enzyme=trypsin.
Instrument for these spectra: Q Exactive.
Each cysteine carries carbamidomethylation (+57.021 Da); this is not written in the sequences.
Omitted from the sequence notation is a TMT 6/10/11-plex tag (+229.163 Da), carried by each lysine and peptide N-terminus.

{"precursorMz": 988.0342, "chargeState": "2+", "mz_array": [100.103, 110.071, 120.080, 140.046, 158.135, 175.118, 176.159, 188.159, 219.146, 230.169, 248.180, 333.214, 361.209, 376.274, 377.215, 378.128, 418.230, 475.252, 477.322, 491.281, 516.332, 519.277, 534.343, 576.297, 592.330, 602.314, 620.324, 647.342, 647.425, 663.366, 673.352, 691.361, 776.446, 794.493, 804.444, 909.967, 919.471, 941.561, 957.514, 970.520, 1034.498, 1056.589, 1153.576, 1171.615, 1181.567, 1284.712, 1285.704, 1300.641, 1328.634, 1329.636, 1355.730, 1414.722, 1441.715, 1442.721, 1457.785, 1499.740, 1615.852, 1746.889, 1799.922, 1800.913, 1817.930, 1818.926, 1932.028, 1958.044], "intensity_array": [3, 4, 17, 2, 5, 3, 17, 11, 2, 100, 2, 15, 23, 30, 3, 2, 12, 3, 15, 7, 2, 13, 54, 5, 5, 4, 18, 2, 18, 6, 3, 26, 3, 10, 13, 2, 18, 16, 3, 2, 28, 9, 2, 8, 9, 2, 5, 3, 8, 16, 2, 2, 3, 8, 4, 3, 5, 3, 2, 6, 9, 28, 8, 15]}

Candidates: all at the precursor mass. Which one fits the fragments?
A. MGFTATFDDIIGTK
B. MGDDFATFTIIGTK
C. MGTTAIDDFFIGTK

C

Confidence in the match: high, 99%
Fragment ions: 376.274 = y1 | 477.322 = y2 | 534.343 = y3 | 647.425 = y4 | 794.493 = y5 | 941.561 = y6 | 1056.589 = y7 | 1171.615 = y8 | 1355.730 = y10 | 361.209 = b1 | 418.230 = b2 | 519.277 = b3 | 620.324 = b4 | 691.361 = b5 | 804.444 = b6 | 919.471 = b7 | 1034.498 = b8 | 1181.567 = b9 | 1328.634 = b10 | 1441.715 = b11 | 516.332 = y3-18 | 602.314 = b4-18 | 673.352 = b5-18 | 333.214 = a1 | 491.281 = a3 | 592.330 = a4 | 663.366 = a5 | 776.446 = a6 | 1153.576 = a9 | 1300.641 = a10 | 378.128 = DDF internal | 120.080 = immonium F | 230.169 = tag ion